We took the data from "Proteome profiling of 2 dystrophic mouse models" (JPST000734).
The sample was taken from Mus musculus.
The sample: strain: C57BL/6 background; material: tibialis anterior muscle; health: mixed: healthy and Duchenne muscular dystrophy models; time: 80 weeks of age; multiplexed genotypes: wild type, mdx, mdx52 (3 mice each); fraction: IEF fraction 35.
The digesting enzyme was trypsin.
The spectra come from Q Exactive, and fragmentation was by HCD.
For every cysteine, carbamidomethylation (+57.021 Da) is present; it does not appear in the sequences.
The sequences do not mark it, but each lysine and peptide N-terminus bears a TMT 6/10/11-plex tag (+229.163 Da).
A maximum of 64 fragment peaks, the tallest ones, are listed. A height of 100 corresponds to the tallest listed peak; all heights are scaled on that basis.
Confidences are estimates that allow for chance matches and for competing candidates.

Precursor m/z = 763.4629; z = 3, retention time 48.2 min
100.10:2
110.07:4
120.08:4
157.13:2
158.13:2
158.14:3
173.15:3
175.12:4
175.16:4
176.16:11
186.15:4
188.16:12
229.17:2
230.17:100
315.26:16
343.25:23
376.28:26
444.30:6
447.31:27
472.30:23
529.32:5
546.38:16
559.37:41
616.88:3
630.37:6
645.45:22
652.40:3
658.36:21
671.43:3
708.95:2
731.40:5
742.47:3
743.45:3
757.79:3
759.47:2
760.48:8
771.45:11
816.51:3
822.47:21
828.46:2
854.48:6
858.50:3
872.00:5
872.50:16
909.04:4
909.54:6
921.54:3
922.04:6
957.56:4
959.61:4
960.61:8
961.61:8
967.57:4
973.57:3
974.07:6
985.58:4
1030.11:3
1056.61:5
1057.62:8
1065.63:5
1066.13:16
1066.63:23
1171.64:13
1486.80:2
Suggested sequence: LEGELTLADKDVVAK (firm, 99%)
Mods: only the fixed ones
Formula: C94[13C]12H181N20[15N]3O31
Monoisotopic mass: 2287.3607 Da
Precursor error: +2.7 ppm
Matched intensity: 76%
Backbone bonds with an ion: 14 of 14
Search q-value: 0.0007
Protein: AHNAK nucleoprotein 2 (Ahnak2, A0A7N9VR94)
Neutral mass: 2287.367 Da
Order not fixed by the main ion series: none
What each peak is: 230.17 (intact tag), 315.26 (a1), 343.25 (b1), 376.28 (y1), 444.30 (a2), 447.31 (y2), 472.30 (b2), 529.32 (b3), 546.38 (y3), 559.37 (y6 2+), 616.88 (y7 2+), 630.37 (a4), 645.45 (y4), 652.40 (y8 2+), 658.36 (b4), 671.43 (int. KDVV), 708.95 (y9 2+), 742.47 (y5-H2O), 743.45 (y5-NH3), 757.79 (precursor-NH3 3+), 759.47 (y10 2+), 760.48 (y5), 771.45 (b5), 822.47 (b11 2+), 854.48 (b6-H2O), 872.00 (b12 2+), 872.50 (b6), 909.04 (y13 2+), 909.54 (y13 2+ 13C), 921.54 (b13 2+), 922.04 (b13 2+ 13C), 967.57 (b7-H2O), 973.57 (y14 2+), 974.07 (y14 2+ 13C), 985.58 (b7), 1056.61 (b8), 1171.64 (b9)